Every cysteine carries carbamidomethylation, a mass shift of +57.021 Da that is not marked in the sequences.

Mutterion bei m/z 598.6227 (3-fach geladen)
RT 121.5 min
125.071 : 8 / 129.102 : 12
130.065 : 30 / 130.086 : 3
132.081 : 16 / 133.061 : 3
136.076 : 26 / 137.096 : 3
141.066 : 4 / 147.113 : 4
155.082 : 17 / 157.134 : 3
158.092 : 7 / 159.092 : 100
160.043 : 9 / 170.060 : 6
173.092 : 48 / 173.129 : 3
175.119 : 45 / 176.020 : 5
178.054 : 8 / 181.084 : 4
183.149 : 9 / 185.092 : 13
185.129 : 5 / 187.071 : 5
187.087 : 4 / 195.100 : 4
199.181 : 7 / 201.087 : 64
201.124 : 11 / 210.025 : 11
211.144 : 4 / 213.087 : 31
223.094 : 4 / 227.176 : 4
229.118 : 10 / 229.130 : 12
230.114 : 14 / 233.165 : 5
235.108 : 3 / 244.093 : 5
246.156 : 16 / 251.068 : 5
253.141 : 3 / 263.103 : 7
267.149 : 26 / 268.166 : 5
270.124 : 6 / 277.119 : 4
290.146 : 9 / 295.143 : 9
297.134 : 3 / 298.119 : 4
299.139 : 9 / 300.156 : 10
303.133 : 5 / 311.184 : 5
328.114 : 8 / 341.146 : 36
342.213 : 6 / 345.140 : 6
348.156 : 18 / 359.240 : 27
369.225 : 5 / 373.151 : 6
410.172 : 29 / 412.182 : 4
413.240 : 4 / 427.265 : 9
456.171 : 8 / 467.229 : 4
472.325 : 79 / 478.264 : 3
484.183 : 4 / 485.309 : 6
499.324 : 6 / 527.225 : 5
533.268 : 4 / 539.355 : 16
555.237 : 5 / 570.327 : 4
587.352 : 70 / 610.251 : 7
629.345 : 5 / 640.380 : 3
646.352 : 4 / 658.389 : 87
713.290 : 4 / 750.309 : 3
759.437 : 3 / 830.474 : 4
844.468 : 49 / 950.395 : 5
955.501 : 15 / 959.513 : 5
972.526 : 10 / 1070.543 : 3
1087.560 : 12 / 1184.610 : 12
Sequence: AEFFNPDEWADLIAR
Confidence in the match: 0.99
PTMs: none; Error: +2.4 ppm; Backbone bonds with an ion: 9 of 14; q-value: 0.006; Stretches of unproven order: A1-E2, F4-E8
Interpreted peaks: int(IA-CO) (157.13), y1-NH3 (158.09), immonium W (159.09), a2 (173.09), y1 (175.12), int(PD-CO) (185.09), int(IA) (185.13), int(AD) (187.07), int(LI-CO) (199.18), b2 (201.09), int(DL-CO) (201.12), int(PD) (213.09), int(LI) (227.18), int(DL) (229.12), y2-NH3 (229.13), y2 (246.16), int(FF-CO) (267.15), int(EF) (277.12), int(FF) (295.14), int(ADL) (300.16), y3-NH3 (342.21), b3 (348.16), y3 (359.24), int(WAD) (373.15), int(ADLI) (413.24), int(NPDE) (456.17), y4 (472.33), y5-NH3 (570.33), y5 (587.35), y6-H2O (640.38), y6 (658.39), y7 (844.47), b8 (950.40), y8-H2O (955.50)

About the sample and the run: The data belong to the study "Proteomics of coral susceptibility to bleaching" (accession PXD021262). Conditions of this sample: organism: Montipora capitata; material: coral tissue and skeletal matrix. Protease used: trypsin. Fragmentation by HCD; spectra measured on Q Exactive.